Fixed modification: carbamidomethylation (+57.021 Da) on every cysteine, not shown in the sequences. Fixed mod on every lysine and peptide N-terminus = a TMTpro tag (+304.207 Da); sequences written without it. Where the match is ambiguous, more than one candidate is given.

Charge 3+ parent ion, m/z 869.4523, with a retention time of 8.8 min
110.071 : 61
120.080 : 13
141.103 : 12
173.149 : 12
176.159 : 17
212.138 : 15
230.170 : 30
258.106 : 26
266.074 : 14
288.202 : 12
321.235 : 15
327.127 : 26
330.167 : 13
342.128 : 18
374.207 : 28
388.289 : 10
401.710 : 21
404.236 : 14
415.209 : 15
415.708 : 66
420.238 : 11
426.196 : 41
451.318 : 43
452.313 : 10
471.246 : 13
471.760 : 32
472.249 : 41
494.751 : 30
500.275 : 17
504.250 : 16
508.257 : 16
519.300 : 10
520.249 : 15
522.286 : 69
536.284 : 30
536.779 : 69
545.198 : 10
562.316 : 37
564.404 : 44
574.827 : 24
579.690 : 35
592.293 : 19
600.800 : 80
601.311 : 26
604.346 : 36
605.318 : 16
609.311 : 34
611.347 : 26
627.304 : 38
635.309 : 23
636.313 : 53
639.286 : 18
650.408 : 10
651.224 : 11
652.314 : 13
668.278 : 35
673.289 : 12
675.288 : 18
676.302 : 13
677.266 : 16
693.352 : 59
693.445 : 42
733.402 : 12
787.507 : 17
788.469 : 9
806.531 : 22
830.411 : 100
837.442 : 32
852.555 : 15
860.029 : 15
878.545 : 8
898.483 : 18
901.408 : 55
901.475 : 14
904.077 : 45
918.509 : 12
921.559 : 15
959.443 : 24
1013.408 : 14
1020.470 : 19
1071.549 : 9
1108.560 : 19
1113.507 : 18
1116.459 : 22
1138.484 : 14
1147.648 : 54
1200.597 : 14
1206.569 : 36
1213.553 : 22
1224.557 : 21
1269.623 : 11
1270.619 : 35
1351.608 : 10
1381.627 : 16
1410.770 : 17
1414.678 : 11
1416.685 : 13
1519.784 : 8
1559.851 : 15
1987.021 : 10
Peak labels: 830.411 b5, 600.800 b8(2+), 415.708 b5(2+), 110.071 imm(H), 693.352 b4, 1147.648 y7, 564.404 y2, 451.318 y1, 693.445 y3, 472.249 b6(2+), 562.316 b3, 536.284 b7(2+), 806.531 y4, 592.293 b8-NH3(2+), 342.128 internal PED, 921.559 y5, 1200.597 b8, 471.246 internal DLEL, 1071.549 b7
Possible sequences:
#1 EGAMHIQECVPEDLELK, probability 99%
PTMs: only the fixed ones
Calculated mass: 2605.3377 Da
Precursor mass error: -1.0 ppm
Bonds covered: 12 of 16
Protein match: Lambda-crystallin homolog (CRYL1, Q9Y2S2)
Residues: 86-102
Organism: Homo sapiens
Termini: one end was not made by the enzyme

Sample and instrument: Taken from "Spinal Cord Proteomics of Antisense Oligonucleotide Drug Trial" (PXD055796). The analysed material came from Homo sapiens. Recorded for this sample: run type: fraction series; material: spinal cord tissue; extract: high-pH reversed-phase peptide fraction; fraction: 54. The proteins underwent trypsin digestion. Fragmentation was carried out by HCD, with Orbitrap Astral as the instrument.